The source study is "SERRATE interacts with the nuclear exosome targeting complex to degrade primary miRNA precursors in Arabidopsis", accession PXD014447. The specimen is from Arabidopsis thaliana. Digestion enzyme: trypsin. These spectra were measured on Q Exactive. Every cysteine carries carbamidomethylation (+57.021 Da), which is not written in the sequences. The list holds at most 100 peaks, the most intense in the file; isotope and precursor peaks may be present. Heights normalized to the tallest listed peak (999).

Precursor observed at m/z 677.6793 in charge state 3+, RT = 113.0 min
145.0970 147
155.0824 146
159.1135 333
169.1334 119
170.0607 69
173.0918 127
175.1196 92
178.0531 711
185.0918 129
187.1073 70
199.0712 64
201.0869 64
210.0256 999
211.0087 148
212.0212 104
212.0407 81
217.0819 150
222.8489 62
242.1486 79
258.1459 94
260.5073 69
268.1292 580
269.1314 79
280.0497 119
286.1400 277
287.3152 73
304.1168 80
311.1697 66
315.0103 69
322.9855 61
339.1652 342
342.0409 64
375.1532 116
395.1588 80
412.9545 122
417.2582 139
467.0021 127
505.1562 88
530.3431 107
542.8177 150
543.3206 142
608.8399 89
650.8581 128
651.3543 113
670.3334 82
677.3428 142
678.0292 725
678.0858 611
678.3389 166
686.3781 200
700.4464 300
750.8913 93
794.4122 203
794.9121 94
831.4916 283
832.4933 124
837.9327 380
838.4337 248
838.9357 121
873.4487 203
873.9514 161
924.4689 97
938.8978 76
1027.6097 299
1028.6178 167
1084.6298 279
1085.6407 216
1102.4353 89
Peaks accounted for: y1 +R at 175.1196; y3 +NK at 417.2582; y4 +I at 530.3431; y6 +GL at 700.4464; y7 +M at 831.4916; y9 +PV at 1027.6097; y10 +G at 1084.6298; y10^2+ at 542.8177; y12^2+ +SE at 650.8581; y13^2+ +A at 686.3781; y14^2+ +E at 750.8913; y15^2+ +S at 794.4122; y16^2+ +S at 837.9327; y17^2+ +A at 873.4487; b2 +(+42.01)-AA at 185.0918; b3 +T at 286.1400; b3-H2O at 268.1292; b4-H2O at 339.1652; a3 at 258.1459; internal AT-CO at 145.0970; internal GP at 155.0824; internal AT at 173.0918; internal SE-H2O at 199.0712; internal EA at 201.0869; internal SE at 217.0819; internal SSE at 304.1168; internal ASSE at 375.1532; b3-H2O isotope at 269.1314; y10^2+ isotope at 543.3206; y12^2+ isotope at 651.3543; y15^2+ isotope at 794.9121; y7 isotope at 832.4933; y16^2+ isotope at 838.4337; y16^2+ 2nd isotope at 838.9357; y17^2+ isotope at 873.9514; y9 isotope at 1028.6178; y10 isotope at 1085.6407
Call: (+42.01)-AATASSEASEGPVMGLINKR (0.99)
Modified residues: acetylation on the N-terminus | Molecular formula: C84H143N25O31S | Monoisotopic mass: 2030.0103 Da | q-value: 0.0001 | Order taken from the database: A1-A2, S9-E10, P12-V13, G15-L16, N18-K19